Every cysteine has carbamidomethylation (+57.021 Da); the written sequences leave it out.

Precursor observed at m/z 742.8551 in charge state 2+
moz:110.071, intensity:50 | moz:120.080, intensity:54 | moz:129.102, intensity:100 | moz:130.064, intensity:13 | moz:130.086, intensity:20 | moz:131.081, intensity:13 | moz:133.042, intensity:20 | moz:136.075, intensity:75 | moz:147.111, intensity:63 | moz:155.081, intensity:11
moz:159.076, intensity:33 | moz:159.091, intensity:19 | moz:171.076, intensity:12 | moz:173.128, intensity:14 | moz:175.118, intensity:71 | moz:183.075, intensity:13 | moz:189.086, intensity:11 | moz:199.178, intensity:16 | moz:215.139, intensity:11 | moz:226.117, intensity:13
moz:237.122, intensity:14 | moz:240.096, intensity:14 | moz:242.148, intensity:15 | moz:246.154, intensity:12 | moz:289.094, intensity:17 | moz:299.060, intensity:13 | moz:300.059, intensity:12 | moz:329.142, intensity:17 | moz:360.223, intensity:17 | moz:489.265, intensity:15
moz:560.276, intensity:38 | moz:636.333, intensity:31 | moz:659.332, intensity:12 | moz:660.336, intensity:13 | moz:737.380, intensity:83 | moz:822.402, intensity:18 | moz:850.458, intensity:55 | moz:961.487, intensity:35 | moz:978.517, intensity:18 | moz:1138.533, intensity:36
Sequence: ASSTCQLTFENVK
Match confidence: 0.99
Molecular formula: C62H101N17O23S | Matched intensity: 57% | Protein match: Short/branched chain specific acyl-CoA dehydrogenase, mitochondrial (Acadsb, Q9DBL1) | Location: 257-269 | Species: Mus musculus | Observed mass: 1483.696 Da
Annotation: y1-H2O 129.102; y6 737.380; y1 147.111; y7 850.458; imm(F) 120.080; y8-NH3 961.487; b2 159.076; y5 636.333; y1-NH3 130.086; imm(C(cam)) 133.042; y8 978.517; b4-H2O 329.142; internal CQ 289.094; y3 360.223; internal QL 242.148; y4 489.265; a2 131.081; internal ST-H2O 171.076; internal LT 215.139; internal ST 189.086

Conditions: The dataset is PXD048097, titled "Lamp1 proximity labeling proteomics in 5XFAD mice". The sample was sourced from Mus musculus. The sample: treatment: proximity labeling with Lamp1 bait. Enzyme used for proteolysis: trypsin. Which instrument and fragmentation? Q Exactive and HCD.